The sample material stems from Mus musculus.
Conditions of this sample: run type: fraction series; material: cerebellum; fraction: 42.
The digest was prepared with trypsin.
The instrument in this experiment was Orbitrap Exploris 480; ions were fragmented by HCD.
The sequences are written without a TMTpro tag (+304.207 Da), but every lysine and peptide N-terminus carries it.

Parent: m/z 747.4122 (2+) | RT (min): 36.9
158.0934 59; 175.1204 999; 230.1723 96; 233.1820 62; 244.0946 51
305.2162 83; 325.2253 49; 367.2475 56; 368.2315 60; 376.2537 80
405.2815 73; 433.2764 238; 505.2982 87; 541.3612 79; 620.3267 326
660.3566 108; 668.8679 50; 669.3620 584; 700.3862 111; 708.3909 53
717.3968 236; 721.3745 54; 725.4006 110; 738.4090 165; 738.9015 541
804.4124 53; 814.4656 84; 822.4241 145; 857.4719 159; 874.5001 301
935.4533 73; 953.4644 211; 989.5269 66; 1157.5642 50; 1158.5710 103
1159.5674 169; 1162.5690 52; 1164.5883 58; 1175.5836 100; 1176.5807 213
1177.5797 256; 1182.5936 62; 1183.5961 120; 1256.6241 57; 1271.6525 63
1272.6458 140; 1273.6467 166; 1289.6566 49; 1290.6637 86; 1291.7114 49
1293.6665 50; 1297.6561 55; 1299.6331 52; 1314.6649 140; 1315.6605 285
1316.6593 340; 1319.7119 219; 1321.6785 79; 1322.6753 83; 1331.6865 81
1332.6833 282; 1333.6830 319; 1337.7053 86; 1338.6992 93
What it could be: {"AEDTTMPIRR": "secure, 99%"}
Chemical formula: C56[13C]7H109N17[15N]2O20S; Precursor error: +7.1 ppm; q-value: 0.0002; Protein: Heterochromatin protein 1-binding protein 3 (Hp1bp3, Q3TEA8); Organism: Mus musculus; Neutral mass: 1492.810 Da
Identified fragments:
ion	m/z
y1	175.1204
y4	541.3612
y7	874.5001
y8	989.5269
b1	376.2537
b2	505.2982
b3	620.3267
b4	721.3745
b5	822.4241
b6	953.4644
b9	1319.7119
b9^2	660.3566
y1-17	158.0934
y7-17	857.4719
b5-18	804.4124
b6-18	935.4533
a9	1291.7114
prec-18^2	738.4090
prec-17^2	738.9015
PIR internal	367.2475
cleaved tag	305.2162